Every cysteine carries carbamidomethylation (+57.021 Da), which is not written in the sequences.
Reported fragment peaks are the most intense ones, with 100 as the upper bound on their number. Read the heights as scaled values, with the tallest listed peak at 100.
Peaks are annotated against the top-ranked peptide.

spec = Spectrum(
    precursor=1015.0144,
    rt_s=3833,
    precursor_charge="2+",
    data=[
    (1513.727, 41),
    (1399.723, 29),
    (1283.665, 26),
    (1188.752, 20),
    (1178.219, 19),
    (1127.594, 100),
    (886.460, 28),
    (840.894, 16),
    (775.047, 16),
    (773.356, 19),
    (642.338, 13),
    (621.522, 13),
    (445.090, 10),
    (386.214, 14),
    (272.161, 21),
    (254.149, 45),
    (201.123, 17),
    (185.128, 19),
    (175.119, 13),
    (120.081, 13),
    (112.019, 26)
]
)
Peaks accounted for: 175.12 y1 +R, 386.21 y3 +PN, 642.34 y5 +QQ, 886.46 y7 +IM, 1127.59 y10 +AAV, 1283.67 y12 +GV, 1513.73 y14 +DD, 185.13 b2 +IA, 272.16 b3 +S, 254.15 b3-H2O, 201.12 internal-SL
ID: IASLMDDGVAAVIMQQPNR
Conf.: secure
Modified residues: none; Molecular formula: C85H145N25O28S2; Calculated monoisotopic mass: 2028.0132 Da; Matched intensity: 65%; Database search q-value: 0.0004; Measured neutral mass: 2028.014 Da; Residues the ladder does not order: I1-A2, L4-M5, G8-V9, A10-V12, I13-M14, P17-N18

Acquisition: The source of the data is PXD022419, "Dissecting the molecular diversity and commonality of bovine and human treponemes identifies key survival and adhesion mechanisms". The sample: organism: Treponema pedis; material: cell pellet. The digest was prepared with trypsin. Acquisition instrument: Q Exactive.